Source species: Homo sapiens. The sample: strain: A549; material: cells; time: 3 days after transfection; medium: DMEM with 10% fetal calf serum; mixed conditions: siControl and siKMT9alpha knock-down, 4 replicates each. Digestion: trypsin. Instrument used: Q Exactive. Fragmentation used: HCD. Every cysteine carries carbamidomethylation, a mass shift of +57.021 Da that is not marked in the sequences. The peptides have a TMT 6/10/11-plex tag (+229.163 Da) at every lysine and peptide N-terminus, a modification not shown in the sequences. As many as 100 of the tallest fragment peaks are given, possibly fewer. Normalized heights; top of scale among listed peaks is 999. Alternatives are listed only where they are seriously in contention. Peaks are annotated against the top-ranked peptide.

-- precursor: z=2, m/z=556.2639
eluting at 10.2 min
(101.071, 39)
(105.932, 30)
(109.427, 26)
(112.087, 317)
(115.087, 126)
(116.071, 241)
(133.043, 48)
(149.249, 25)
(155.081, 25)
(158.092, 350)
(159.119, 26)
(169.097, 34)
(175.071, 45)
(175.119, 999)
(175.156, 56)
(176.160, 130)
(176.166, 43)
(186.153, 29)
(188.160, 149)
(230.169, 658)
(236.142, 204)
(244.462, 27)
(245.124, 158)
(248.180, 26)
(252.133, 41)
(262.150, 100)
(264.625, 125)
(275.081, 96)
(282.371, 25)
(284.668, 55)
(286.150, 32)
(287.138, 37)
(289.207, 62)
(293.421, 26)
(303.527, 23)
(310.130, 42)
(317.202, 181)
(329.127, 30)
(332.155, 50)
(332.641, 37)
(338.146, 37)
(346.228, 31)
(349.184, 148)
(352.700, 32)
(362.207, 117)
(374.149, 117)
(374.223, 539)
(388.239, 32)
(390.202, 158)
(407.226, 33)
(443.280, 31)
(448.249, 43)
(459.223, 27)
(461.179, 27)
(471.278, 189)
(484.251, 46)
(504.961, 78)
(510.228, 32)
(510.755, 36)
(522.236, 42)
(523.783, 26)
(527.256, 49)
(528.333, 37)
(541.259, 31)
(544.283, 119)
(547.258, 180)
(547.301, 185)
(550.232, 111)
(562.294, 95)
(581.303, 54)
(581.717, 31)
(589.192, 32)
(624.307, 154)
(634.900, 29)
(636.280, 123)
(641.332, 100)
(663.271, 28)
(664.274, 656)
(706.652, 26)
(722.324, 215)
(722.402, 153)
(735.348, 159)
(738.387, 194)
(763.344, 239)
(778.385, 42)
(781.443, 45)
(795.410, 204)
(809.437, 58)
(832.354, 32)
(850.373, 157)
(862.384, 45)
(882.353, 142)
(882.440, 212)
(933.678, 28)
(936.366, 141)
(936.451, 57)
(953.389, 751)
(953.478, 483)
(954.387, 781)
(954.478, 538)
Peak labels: 175.119: y_1 | 262.150: y_2 | 349.184: y_3 | 448.249: y_4 | 562.294: y_5 | 722.324: y_6 | 390.202: b_1 | 550.232: b_2 | 664.274: b_3 | 763.344: b_4 | 850.373: b_5 | 158.092: y_1-17 | 245.124: y_2-17 | 332.155: y_3-17 | 544.283: y_5-18 | 832.354: b_5-18 | 362.207: a_1 | 522.236: a_2 | 636.280: a_3 | 735.348: a_4 | 547.258: parent-18^2 | 374.149: int. CNV | 461.179: int. CNVS | 112.087: imm(R-17) | 133.043: imm(C(cam)) | 230.169: cleaved tag
Proposed peptides:
- CCNVSSR (prob. 0.99)
Modified residues: only the fixed ones
Formula: C39[13C]4H75N14[15N]O15S2
Calculated mass: 1110.5113 Da
Precursor error: +1.7 ppm
Cleavages seen: 6 of 6
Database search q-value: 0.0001
Protein match: Ubiquitin carboxyl-terminal hydrolase 9X (USP9X, Q93008)
Location: 2238-2244
Taxon: Homo sapiens
Order not shown by the fragments: none